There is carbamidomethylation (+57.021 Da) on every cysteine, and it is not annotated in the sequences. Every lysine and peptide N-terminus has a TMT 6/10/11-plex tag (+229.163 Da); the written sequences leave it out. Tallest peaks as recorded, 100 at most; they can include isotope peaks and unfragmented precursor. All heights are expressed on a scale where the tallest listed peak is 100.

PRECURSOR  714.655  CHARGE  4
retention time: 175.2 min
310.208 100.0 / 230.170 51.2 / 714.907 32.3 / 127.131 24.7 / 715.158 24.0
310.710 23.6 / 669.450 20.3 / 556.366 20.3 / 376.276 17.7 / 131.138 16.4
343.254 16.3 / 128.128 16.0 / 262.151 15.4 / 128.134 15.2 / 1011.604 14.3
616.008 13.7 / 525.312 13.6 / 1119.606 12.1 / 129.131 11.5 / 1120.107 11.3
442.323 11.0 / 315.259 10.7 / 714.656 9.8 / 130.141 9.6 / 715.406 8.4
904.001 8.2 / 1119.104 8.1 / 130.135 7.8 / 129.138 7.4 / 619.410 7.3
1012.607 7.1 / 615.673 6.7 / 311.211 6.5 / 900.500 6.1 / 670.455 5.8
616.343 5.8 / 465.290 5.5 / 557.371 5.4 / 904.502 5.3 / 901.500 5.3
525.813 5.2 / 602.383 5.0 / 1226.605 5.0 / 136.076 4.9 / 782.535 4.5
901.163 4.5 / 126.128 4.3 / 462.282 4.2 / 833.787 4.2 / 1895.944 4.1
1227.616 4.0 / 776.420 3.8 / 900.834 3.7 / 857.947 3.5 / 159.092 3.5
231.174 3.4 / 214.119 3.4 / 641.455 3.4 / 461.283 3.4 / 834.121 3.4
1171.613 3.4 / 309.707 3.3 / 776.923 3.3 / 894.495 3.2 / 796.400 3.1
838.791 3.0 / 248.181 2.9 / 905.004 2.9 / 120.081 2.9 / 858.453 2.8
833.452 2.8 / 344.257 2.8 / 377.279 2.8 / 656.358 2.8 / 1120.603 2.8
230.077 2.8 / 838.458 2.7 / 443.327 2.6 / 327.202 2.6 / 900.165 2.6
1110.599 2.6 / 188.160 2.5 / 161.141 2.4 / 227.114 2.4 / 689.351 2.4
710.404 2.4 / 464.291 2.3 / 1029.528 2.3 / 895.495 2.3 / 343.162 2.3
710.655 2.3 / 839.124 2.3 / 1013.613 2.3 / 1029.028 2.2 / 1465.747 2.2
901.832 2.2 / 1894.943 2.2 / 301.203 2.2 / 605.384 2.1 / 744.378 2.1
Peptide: IVNLLNDLYTRFDTLTDSRK
Confidence in the match: confident, 99%
Other contenders: none found
Monoisotopic mass: 2854.5958 Da
Matched intensity: 85%
Cleavages seen: 10 of 19
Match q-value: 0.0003
From protein: Guanylate cyclase soluble subunit beta-1 (GUCY1B1, Q02153)
Residues: 446-465
Organism: Homo sapiens
Residues whose order the peaks leave open: N6-D7, L8-R11, F12-D13, T14-D17, S18-R19
Labelled peaks: 120.081: F immonium, 126.128: reporter, 127.131: reporter, 128.128: reporter, 128.134: reporter, 129.131: reporter, 129.138: reporter, 130.135: reporter, 130.141: reporter, 131.138: reporter, 136.076: Y immonium, 214.119: int(VN), 230.077: int(ND), 230.170: intact tag, 231.174: intact tag iso1, 301.203: y3-H2O++, 310.208: y3++, 310.710: y3++ iso1, 311.211: y3++ iso2, 315.259: a1, 327.202: int(VNL), 343.162: int(LND), 343.254: b1, 344.257: b1 iso1, 376.276: y1, 377.279: y1 iso1, 442.323: b2, 443.327: b2 iso1, 525.312: y7++, 525.813: y7++ iso1, 556.366: b3, 557.371: b3 iso1, 602.383: y3-NH3, 615.673: y13+++, 616.008: y13+++ iso1, 616.343: y13+++ iso2, 619.410: y3, 641.455: a4, 656.358: y9++, 669.450: b4, 670.455: b4 iso1, 710.404: precursor-NH3++++, 710.655: precursor-NH3++++ iso1, 714.656: precursor++++, 714.907: precursor++++ iso1, 715.158: precursor++++ iso2, 715.406: precursor++++ iso3, 776.420: y11-NH3++, 776.923: y11-NH3++ iso1, 782.535: b5, 838.458: y19+++, 838.791: y19+++ iso1, 839.124: y19+++ iso2, 857.947: y12-NH3++, 858.453: y12-NH3++ iso1, 904.001: b13++, 904.502: b13++ iso1, 905.004: b13++ iso2, 1011.604: b7, 1012.607: b7 iso1, 1013.613: b7 iso2, 1029.028: y15-NH3++, 1029.528: y15-NH3++ iso1, 1110.599: b17-NH3++, 1119.104: b17++, 1119.606: b17++ iso1, 1120.107: b17++ iso2, 1120.603: b17++ iso3

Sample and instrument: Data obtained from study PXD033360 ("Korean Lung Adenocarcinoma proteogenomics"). The sample material stems from Homo sapiens. Sample details: material: lung tissue; clinical group: never-smoker lung adenocarcinoma without EGFR or ALK alteration; extract: tryptic peptides, high-pH reversed-phase fraction, global proteome; fraction: 6. Digestion enzyme: trypsin. Note that the data were acquired on Q Exactive with HCD fragmentation.